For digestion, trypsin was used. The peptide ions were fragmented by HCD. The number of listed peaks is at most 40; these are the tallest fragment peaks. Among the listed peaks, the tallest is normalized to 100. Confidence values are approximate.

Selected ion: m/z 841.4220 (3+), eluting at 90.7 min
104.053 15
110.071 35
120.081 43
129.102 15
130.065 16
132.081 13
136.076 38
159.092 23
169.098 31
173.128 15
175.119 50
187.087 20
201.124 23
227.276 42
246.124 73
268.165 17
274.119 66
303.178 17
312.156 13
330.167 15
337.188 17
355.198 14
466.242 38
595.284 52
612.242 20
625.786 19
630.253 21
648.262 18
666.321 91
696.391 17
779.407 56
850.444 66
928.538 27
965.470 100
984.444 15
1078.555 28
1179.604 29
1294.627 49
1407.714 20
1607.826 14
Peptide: SWTDSAPAVSLLDTLDALAEYQR (confidence 99%)
Calculated monoisotopic mass: 2521.2336 Da | Error: +4.2 ppm | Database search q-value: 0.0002 | Neutral mass: 2521.244 Da | Termini: one end was not made by the enzyme
Annotated peaks:
104.053 15 unassigned
110.071 35 unassigned
120.081 43 unassigned
129.102 15 unassigned
130.065 16 unassigned
132.081 13 unassigned
136.076 38 immonium Y
159.092 23 immonium W
169.098 31 AP internal
173.128 15 SL-CO internal
175.119 50 y1
187.087 20 unassigned
201.124 23 SL internal
227.276 42 unassigned
246.124 73 a2
268.165 17 PAV internal
274.119 66 b2
303.178 17 y2
312.156 13 LDT-H2O internal
330.167 15 LDT internal
337.188 17 unassigned
355.198 14 PAVS internal
466.242 38 y3
595.284 52 y4
612.242 20 unassigned
625.786 19 unassigned
630.253 21 b6-H2O
648.262 18 b6
666.321 91 y5
696.391 17 unassigned
779.407 56 y6
850.444 66 y7
928.538 27 unassigned
965.470 100 y8
984.444 15 b10-H2O
1078.555 28 y9
1179.604 29 y10
1294.627 49 y11
1407.714 20 y12
1607.826 14 y14